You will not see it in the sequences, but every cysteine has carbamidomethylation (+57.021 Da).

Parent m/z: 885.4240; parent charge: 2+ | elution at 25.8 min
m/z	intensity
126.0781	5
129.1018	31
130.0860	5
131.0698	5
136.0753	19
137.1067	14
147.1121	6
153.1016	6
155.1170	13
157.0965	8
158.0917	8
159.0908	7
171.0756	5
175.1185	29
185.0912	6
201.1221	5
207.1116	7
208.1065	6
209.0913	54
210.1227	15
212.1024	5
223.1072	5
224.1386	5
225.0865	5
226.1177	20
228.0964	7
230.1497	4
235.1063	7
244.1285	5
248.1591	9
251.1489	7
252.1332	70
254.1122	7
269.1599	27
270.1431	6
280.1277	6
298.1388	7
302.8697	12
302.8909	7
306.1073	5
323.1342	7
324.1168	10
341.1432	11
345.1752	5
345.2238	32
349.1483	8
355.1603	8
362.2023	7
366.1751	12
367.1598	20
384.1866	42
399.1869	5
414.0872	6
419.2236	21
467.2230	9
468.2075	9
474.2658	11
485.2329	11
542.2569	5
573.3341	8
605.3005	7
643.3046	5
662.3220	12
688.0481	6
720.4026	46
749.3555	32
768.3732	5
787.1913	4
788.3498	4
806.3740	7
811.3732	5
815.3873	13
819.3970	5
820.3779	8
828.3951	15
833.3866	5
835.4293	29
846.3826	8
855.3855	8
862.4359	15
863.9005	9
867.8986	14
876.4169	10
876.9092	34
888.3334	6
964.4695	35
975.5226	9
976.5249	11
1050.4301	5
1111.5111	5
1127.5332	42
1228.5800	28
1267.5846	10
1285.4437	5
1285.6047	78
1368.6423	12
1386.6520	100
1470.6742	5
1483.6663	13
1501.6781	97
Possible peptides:
1. [Delta:H(2)C(2)]-NKDTGTYEDFVEGLR | 85%
Mods: an acetaldehyde adduct on the N-terminus
Error: +3.8 ppm
Explained intensity: 60%
Bonds covered: 13 of 14
Protein: Myosin light chain 3 (Myl3, P09542)
Organism: Mus musculus
Fragment annotation:
mz,ion
136.08,Y immonium
158.09,y1-NH3
175.12,y1
244.13,internal KD
251.15,b2-H2O
252.13,b2-NH3
269.16,b2
345.18,internal KDT
345.22,y3
366.18,b3-H2O
367.16,b3-NH3
384.19,b3
467.22,b4-H2O
468.21,b8 2+
474.27,y4
485.23,b4
542.26,b5
573.33,y5
643.30,b6
720.40,y6
788.35,b7-H2O
815.39,y14 2+
835.43,y7
876.42,precursor-H2O 2+
876.91,precursor-NH3 2+
964.47,y8
1050.43,b9
1127.53,y9
1228.58,y10
1267.58,y11-H2O
1285.60,y11
1368.64,y12-H2O
1386.65,y12
1483.67,y13-H2O
1501.68,y13

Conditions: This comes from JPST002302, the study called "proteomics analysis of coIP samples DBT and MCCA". Source organism: Mus musculus. Conditions of this sample: genotype: wild type; treatment: anti-MCCA antibody pull-down. Enzyme used for proteolysis: trypsin. Setup: Q Exactive, HCD.